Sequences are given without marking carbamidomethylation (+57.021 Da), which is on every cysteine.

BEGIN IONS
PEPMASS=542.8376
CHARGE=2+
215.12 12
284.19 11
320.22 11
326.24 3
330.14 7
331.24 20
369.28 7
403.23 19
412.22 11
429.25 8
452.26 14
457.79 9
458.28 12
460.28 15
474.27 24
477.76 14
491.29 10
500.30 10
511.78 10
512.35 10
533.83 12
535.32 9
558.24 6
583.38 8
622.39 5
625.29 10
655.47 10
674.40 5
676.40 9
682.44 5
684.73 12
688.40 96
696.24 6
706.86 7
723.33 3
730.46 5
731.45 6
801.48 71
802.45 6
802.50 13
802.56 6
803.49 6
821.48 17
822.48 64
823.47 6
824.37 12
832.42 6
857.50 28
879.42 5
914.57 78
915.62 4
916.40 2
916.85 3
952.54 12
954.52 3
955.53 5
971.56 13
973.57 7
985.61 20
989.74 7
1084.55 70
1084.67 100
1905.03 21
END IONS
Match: GLLAIK[hydroxyisobutyryl]EVR (90%)
Error: -4.2 ppm
Backbone bonds with an ion: 4 of 8
Observed mass: 1083.661 Da
Matched peaks: 284.19 (b3), 403.23 (y3), 457.79 (y7^2), 533.83 (precursor-H2O^2), 682.44 (b6), 730.46 (y5), 801.48 (y6), 914.57 (y7), 1084.67 (precursor)

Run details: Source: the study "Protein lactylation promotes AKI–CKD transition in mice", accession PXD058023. Source species: Mus musculus. Sample details: material: kidney. The digestion used trypsin. MS used: timsTOF Pro. Processing: isotope clusters collapsed and converted to charge 1; other peaks left as measured.